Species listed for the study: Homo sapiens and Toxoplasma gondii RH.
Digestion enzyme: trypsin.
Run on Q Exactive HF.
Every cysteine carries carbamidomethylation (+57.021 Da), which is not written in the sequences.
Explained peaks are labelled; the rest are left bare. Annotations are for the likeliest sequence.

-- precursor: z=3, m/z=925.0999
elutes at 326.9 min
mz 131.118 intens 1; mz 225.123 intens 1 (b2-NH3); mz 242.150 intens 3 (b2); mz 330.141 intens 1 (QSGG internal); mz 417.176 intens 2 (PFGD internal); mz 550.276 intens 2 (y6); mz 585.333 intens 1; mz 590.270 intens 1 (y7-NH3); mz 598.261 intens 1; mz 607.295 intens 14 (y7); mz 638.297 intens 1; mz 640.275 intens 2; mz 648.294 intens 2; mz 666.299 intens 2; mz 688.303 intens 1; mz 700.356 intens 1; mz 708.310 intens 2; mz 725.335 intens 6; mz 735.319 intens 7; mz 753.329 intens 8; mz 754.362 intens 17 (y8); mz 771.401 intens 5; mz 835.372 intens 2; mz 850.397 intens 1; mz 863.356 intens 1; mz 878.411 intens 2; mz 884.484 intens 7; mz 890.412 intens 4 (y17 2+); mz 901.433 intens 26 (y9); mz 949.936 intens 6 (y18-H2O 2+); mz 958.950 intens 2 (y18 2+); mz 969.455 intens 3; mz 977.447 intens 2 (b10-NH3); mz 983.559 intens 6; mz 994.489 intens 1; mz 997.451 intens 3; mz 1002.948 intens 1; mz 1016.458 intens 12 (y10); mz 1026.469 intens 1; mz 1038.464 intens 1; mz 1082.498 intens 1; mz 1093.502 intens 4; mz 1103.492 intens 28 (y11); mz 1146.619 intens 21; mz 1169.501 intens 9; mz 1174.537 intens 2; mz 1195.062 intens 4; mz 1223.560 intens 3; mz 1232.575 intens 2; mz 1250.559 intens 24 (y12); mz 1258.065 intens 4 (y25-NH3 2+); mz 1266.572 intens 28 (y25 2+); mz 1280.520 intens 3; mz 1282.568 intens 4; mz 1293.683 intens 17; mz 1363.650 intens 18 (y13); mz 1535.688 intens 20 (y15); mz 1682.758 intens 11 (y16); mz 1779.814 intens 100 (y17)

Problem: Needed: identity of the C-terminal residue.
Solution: Arginine (R)

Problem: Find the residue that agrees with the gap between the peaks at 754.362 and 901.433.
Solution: The gap comes to 147.071. The residue that fits is phenylalanine (F), residue mass 147.068.

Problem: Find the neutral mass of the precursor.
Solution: 2772.278 Da, where the mass equals 3 times (m/z − 1.00728).

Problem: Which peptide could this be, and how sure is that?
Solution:
* LQSGGQQASHPFGDIFSDFFGGGFGGR [very high]

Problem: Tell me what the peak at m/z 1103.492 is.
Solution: m/z 1103.492 corresponds to y11, i.e. the last 11 residues (SDFFGGGFGGR), charge 1+.